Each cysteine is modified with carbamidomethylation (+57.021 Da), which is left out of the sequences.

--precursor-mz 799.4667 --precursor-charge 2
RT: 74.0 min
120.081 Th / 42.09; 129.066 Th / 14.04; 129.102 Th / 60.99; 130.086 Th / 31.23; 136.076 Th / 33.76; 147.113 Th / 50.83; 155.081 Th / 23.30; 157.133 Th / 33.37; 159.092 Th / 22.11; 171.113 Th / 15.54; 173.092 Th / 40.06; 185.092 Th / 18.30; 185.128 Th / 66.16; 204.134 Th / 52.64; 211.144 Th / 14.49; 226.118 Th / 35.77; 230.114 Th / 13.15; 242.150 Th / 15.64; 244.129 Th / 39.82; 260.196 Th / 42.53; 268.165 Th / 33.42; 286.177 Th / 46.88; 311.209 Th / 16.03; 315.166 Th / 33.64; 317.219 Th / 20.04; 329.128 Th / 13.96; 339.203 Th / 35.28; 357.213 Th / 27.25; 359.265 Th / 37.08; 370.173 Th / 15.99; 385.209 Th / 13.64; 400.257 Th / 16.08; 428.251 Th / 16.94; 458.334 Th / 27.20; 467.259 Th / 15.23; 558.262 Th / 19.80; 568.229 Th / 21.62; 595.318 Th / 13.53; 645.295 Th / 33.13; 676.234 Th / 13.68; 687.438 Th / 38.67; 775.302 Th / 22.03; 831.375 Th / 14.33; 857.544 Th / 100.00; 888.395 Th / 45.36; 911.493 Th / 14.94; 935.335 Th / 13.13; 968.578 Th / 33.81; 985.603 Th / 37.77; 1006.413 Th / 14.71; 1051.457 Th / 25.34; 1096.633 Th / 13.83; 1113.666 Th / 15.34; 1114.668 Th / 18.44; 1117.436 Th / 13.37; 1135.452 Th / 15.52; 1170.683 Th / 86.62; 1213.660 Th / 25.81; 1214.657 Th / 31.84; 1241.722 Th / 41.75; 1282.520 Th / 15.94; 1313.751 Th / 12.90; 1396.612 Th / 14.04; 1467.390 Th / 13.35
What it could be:
#1 LATAAGQQGLTQVVLK: 0.99
Modifications: none
Formula: C70H124N20O22
Calculated monoisotopic mass: 1596.9199 Da
Error: -0.7 ppm
Intensity explained: 64%
Bond coverage: 12 of 15
From protein: Host cell factor 1 (HCFC1A, E6ZFQ6)
Position in protein: 783-798
Taxon: Dicentrarchus labrax
Order not shown by the fragments: L1-A2, G9-L10, T11-Q12
What each peak is: 147.113 is y1, 260.196 is y2, 359.265 is y3, 458.334 is y4, 687.438 is y6, 857.544 is y8, 985.603 is y9, 1113.666 is y10, 1170.683 is y11, 1241.722 is y12, 185.128 is b2, 286.177 is b3, 357.213 is b4, 428.251 is b5, 911.493 is b10, 129.102 is y1-H2O, 130.086 is y1-NH3, 968.578 is y9-NH3, 1096.633 is y10-NH3, 268.165 is b3-H2O, 339.203 is b4-H2O, 467.259 is b6-H2O, 595.318 is b7-H2O, 157.133 is a2, 400.257 is a5, 129.066 is int(AG), 155.081 is int(AT-H2O), 171.113 is int(GL), 173.092 is int(AT), 226.118 is int(ATA-H2O), 230.114 is int(TQ), 244.129 is int(ATA), 315.166 is int(ATAA), 1114.668 is y10 isotope

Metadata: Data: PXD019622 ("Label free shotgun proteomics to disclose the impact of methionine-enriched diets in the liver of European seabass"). Sampled organism(s): Dicentrarchus labrax. The sample: material: liver; time: 85 days of feeding. The proteins underwent trypsin digestion. Spectra from Q Exactive.